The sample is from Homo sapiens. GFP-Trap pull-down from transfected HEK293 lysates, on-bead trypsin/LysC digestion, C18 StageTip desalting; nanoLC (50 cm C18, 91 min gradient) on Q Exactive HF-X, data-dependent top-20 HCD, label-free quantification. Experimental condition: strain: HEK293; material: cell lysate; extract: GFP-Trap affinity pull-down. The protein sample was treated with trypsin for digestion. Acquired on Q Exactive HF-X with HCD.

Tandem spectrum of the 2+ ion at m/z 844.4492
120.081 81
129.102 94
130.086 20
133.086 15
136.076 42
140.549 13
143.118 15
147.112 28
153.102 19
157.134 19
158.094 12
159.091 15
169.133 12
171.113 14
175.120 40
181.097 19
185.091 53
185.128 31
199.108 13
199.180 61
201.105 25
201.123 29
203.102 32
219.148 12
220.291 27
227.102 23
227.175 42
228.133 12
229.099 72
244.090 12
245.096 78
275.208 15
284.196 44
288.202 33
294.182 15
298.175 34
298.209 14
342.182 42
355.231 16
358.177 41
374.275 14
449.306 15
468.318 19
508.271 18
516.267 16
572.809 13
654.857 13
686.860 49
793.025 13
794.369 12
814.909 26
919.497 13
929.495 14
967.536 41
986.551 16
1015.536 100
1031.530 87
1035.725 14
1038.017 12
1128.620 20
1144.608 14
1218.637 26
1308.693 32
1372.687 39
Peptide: TTLPMLPWLM[Oxidation]AEIR (weak) or TTLPM[Oxidation]LPWLMAEIR (very weak)
Protein's organism: Homo sapiens
Annotation for the first candidate:
y1	175.120
y2	288.202
y8	1031.530
y8++	516.267
y9	1144.608
y9++	572.809
y11	1372.687
y11++	686.860
b2	203.102
y1-NH3	158.094
y8-CH4SO	967.536
y11-CH4SO++	654.857
b2-H2O	185.091
b3-H2O	298.175
internal-LPM	342.182
Imm-W	159.091